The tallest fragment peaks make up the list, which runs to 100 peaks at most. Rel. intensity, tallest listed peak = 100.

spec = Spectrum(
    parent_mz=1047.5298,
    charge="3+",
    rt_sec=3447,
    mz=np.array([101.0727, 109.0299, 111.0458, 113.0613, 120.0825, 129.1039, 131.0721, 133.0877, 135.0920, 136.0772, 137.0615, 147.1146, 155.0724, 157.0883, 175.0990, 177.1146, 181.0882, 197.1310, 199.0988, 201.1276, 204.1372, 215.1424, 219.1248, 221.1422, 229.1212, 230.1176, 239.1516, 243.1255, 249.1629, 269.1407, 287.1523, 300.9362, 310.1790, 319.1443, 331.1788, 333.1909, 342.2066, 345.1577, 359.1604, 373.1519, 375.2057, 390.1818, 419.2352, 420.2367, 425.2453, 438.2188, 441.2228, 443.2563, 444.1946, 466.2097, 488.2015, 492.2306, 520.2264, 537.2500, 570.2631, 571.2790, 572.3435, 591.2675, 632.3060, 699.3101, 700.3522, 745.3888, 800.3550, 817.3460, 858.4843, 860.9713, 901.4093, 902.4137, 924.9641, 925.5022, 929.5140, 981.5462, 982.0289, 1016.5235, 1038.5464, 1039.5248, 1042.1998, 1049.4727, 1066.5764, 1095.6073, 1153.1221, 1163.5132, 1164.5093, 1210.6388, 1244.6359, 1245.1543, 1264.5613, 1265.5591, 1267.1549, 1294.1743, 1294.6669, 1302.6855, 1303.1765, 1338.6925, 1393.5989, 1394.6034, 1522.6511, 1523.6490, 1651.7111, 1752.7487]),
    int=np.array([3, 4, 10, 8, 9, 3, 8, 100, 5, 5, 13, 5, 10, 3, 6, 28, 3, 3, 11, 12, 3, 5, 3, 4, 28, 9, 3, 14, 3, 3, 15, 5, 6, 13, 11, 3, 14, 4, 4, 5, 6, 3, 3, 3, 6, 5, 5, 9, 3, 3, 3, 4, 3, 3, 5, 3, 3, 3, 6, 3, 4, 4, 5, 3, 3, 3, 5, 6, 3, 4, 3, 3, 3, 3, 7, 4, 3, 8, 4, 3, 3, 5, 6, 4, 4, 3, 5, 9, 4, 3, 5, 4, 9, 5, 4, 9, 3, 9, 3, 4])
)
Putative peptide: FGNFAANDDINLQVQQGEIHALLGENGAGK
How sure: 90%
Mods: none
Calculated mass: 3139.5323 Da
Precursor mass error: +11.2 ppm
Order not fixed by the main ion series: F1-N3, N7-I10, L12-Q13, V14-I19, G24-A28
Matched peaks: [(319.1443, "b3"), (120.0825, "Imm-F"), (1303.1765, "y25++ isotope"), (1038.5464, "y20++"), (632.3060, "y7"), (438.2188, "a4"), (147.1146, "y1"), (1294.6669, "y25-NH3++ isotope"), (1267.1549, "y24++"), (1302.6855, "y25++"), (745.3888, "y8"), (1066.5764, "y11"), (929.5140, "y10"), (101.0727, "Imm-Q"), (537.2500, "b5"), (129.1039, "y1-H2O"), (981.5462, "y19++"), (591.2675, "b6-NH3"), (858.4843, "y9"), (860.9713, "y17++"), (466.2097, "b4"), (520.2264, "b5-NH3"), (204.1372, "y2"), (1294.1743, "y25-NH3++")]
Probable second peptide in the scan: DLLTQEETDFTTEEMYK, charge 2, m/z 1046.97; its peaks: b2 229.1212, y2 310.1790, b3 342.2066, y3 441.2228, b4 443.2563, y4 570.2631, y5 699.3101, y6 800.3550, y7 901.4093, y11 1393.5989

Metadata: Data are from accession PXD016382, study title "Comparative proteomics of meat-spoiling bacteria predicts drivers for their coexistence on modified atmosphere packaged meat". Protease: trypsin. Data were collected with HCD fragmentation on Q Exactive HF-X.